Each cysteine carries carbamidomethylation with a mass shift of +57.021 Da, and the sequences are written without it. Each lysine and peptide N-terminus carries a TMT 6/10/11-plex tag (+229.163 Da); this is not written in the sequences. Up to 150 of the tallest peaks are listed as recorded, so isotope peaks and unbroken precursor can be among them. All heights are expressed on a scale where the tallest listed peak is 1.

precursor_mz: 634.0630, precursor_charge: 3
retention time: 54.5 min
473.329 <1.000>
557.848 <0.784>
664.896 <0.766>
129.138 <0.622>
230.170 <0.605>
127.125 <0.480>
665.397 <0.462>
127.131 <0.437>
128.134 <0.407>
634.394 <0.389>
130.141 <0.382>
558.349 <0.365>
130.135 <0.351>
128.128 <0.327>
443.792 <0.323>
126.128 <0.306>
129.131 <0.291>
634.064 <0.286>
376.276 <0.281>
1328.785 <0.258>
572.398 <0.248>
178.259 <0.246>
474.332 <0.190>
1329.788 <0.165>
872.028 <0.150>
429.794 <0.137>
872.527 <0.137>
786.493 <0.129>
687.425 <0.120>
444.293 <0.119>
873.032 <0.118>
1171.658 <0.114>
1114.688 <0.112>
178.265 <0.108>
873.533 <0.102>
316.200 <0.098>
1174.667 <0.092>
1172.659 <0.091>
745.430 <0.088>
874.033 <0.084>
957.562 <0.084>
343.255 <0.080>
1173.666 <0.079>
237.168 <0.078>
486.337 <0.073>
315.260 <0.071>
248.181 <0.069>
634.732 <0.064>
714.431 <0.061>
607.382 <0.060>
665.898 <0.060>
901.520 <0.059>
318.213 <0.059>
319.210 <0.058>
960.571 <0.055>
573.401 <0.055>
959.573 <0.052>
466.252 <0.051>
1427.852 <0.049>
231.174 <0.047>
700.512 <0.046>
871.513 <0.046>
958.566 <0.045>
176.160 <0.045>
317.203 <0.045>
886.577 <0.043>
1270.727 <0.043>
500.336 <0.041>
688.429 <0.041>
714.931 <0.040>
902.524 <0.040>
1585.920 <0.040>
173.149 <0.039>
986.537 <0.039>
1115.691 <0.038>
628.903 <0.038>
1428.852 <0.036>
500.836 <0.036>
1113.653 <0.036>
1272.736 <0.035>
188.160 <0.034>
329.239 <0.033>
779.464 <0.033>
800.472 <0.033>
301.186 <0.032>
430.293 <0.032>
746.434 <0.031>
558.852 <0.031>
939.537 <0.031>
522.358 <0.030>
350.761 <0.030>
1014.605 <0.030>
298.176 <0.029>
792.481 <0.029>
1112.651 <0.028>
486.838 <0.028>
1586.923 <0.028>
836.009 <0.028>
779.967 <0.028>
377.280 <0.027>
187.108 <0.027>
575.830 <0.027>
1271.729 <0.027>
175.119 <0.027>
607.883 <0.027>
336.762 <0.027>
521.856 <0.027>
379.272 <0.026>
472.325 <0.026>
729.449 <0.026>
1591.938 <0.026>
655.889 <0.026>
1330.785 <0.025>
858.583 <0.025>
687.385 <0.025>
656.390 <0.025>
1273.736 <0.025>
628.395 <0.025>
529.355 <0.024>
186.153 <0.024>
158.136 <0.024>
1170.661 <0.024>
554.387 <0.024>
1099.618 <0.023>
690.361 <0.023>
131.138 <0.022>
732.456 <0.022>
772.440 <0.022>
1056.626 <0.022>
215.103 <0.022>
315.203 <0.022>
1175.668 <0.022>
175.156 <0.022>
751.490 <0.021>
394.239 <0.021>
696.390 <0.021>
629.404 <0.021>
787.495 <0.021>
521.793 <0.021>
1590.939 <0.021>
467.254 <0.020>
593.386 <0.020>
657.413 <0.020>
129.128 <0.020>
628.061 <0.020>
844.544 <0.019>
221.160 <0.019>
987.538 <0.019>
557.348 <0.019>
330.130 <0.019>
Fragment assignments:
- y2, 473.329
- b6(2+), 557.848
- b8(2+), 664.896
- reporter ion, 129.138
- intact tag, 230.170
- reporter ion, 127.125
- b8(2+) M+1, 665.397
- reporter ion, 127.131
- reporter ion, 128.134
- precursor(3+) M+1, 634.394
- reporter ion, 130.141
- b6(2+) M+1, 558.349
- reporter ion, 130.135
- reporter ion, 128.128
- b4(2+), 443.792
- reporter ion, 126.128
- reporter ion, 129.131
- precursor(3+), 634.064
- y1, 376.276
- b8, 1328.785
- y3, 572.398
- y2 M+1, 474.332
- b8 M+1, 1329.788
- y5, 786.493
- y4, 687.425
- b4(2+) M+1, 444.293
- b6, 1114.688
- b1, 343.255
- y2(2+), 237.168
- a1, 315.260
- precursor(3+) M+2, 634.732
- b9(2+), 714.431
- b7(2+), 607.382
- b8(2+) M+2, 665.898
- y6, 901.520
- y3 M+1, 573.401
- b9, 1427.852
- intact tag M+1, 231.174
- b2, 700.512
- b4, 886.577
- b5(2+), 500.336
- y4 M+1, 688.429
- b9(2+) M+1, 714.931
- y6 M+1, 902.524
- b6 M+1, 1115.691
- b9 M+1, 1428.852
- b5(2+) M+1, 500.836
- y10(2+), 779.464
- b6(2+) M+2, 558.852
- b2(2+), 350.761
- y7, 1014.605
- y10(2+) M+1, 779.967
- y1 M+1, 377.280
- DV-28 internal, 187.108
- b7(2+) M+1, 607.883
- b3(2+), 379.272
- b8-18(2+), 655.889
- b8 M+2, 1330.785
- a4, 858.583
- b8-18(2+) M+1, 656.390
- precursor-18(3+) M+1, 628.395
- y3-18, 554.387
- reporter ion, 131.138
- DV internal, 215.103
- y5 M+1, 787.495
- KGEI internal, 657.413
- reporter ion, 129.128
- precursor-18(3+), 628.061
- DVD internal, 330.130
Best hit: IKGEIDVDVPK (0.99)
PTMs: only the fixed ones
Monoisotopic mass: 1899.1649 Da
Precursor mass error: +1.2 ppm
Cleavages seen: 10 of 10
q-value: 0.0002
Source protein: Neuroblast differentiation-associated protein AHNAK isoform X20 (Ahnak, A0A9J7GVT0)
Protein's organism: Cricetulus griseus
Order not fixed by the main ion series: none

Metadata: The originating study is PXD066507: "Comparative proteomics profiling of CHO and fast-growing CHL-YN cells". Organism: Cricetulus griseus. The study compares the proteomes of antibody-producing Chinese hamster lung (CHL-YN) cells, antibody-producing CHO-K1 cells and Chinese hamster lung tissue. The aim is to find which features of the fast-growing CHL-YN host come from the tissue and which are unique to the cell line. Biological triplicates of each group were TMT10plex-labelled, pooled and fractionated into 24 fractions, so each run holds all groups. Proteolysis was carried out with trypsin. Mass spectrometer Orbitrap Fusion Lumos, fragmentation HCD.